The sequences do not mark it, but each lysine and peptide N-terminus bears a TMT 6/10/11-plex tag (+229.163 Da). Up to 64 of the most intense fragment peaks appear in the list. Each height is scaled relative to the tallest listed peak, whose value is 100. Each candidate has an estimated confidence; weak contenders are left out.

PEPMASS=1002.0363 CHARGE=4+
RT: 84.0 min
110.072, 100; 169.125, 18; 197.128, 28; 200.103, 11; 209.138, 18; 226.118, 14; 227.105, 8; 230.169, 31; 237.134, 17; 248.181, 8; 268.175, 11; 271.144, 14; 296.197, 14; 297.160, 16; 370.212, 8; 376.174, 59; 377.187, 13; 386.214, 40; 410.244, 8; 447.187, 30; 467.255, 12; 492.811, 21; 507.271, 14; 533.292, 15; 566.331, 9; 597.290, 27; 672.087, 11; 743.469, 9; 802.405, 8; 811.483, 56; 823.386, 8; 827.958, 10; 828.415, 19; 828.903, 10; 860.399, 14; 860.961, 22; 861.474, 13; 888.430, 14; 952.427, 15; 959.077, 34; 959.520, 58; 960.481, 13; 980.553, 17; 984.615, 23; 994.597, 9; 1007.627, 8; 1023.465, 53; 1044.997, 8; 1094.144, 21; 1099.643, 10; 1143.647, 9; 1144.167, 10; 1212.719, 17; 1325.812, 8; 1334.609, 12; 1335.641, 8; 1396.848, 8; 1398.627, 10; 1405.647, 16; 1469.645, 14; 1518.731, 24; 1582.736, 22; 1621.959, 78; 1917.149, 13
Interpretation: M(ox)GYPEEAPYDAIHVGAAAPVVPQALLDQLKPGGR
Probability: 0.99
Other possibilities: none close
Monoisotopic mass: 4004.1236 Da | Intensity explained: 67% | Measured neutral mass: 4004.116 Da
Peaks accounted for: Imm-H 110.072, PV internal 197.128, QA internal 200.103, HV-CO internal 209.138, PQ internal 226.118, tag ion 230.169, HV internal 237.134, PVV internal 296.197, y4 386.214, GYPE internal 447.187, y7²⁺ 492.811, b3-CH4SO 533.292, b3 597.290, y5 743.469, y13²⁺ 811.483, b5 823.386, b13²⁺ 860.399, b6-CH4SO 888.430, b6 952.427, y16²⁺ 959.077, y7 984.615, y17²⁺ 994.597, b7 1023.465, b18²⁺ 1044.997, y20²⁺ 1094.144, y8 1099.643, y9 1212.719, y10 1325.812, b10-CH4SO 1334.609, y11 1396.848, b11-CH4SO 1405.647, b11 1469.645, b12-CH4SO 1518.731, b12 1582.736, y13 1621.959, y16 1917.149

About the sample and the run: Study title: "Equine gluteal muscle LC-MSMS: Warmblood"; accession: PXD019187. Biological source: Equus caballus. Sample details: strain: Warmblood; material: gluteus medius muscle; mixed groups: myofibrillar myopathy and control horses in one TMT10 set; extract: RIPA buffer protein extract, tryptic peptides. Digestion was done with trypsin. The measurements were made on Q Exactive HF.